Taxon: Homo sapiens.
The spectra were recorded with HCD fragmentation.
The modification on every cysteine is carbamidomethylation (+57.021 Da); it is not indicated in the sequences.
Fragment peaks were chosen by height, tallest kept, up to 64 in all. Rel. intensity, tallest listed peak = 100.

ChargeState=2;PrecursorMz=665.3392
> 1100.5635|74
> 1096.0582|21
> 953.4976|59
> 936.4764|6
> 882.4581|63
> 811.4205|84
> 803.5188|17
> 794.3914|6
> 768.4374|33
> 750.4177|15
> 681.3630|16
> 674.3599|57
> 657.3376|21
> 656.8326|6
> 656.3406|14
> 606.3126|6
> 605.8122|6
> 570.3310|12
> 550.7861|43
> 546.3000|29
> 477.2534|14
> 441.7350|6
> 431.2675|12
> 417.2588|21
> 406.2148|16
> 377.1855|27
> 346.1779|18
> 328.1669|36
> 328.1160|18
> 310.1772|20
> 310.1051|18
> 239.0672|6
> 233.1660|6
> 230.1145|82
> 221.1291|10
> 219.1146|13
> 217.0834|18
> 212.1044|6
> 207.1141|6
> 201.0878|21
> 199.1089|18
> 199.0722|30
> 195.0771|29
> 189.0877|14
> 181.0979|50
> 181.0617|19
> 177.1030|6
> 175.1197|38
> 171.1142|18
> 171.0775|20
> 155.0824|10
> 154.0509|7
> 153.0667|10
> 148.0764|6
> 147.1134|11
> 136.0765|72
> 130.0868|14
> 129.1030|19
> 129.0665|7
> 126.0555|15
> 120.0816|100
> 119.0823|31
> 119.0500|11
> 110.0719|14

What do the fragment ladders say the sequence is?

The neutral mass of the precursor (m/z 665.3392, 2+) is 1328.664 Da.

Reading the y ions from the C-terminus, with water plus a proton (19.018) as the start:
y1 175.1197: +156.1019 = R
y3 417.2588: +242.1391 = maybe E + L/I, or K + N; order not shown
y4 546.3000: +129.0412 = E
y5 674.3599: +128.0599 = Q
y6 811.4205: +137.0606 = H
y7 882.4581: +71.0376 = A
y8 953.4976: +71.0395 = A
y9 1100.5635: +147.0659 = F
Intact peptide (MH+) less the final y ion: 229.11 = maybe Q + T; order not shown

From a start of one proton (1.007), the b ions read from the N-terminal end:
b2 230.1145: +229.1072 = maybe Q + T; order not shown
b3 377.1855: +147.0710 = F

Reading, N- to C-terminus: [229.1072 Da]FAAHQE[242.1391 Da]R (unresolved stretches are given as masses).

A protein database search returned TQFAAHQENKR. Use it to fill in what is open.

TQ accounts for the 229.1072 gap (calc. 229.106).
NK accounts for the 242.1391 gap (calc. 242.138).
Total: 1328.659 Da calculated, 1328.664 Da from the precursor.

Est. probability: 99%
Peak annotations:
- 120.0816: Imm-F
- 811.4205: y6
- 230.1145: b2
- 1100.5635: y9
- 882.4581: y7
- 953.4976: y8
- 674.3599: y5
- 550.7861: y9^2
- 175.1197: y1
- 546.3000: y4
- 377.1855: b3
- 657.3376: y5-17
- 417.2588: y3
- 406.2148: y6^2
- 110.0719: Imm-H
- 656.3406: prec-18^2
- 477.2534: y8^2
- 219.1146: internal FA
- 441.7350: y7^2
- 212.1044: b2-18
- 656.8326: prec-17^2
- 606.3126: y10-18^2 isotope
- 605.8122: y10-18^2
- 936.4764: y8-17
- 794.3914: y6-17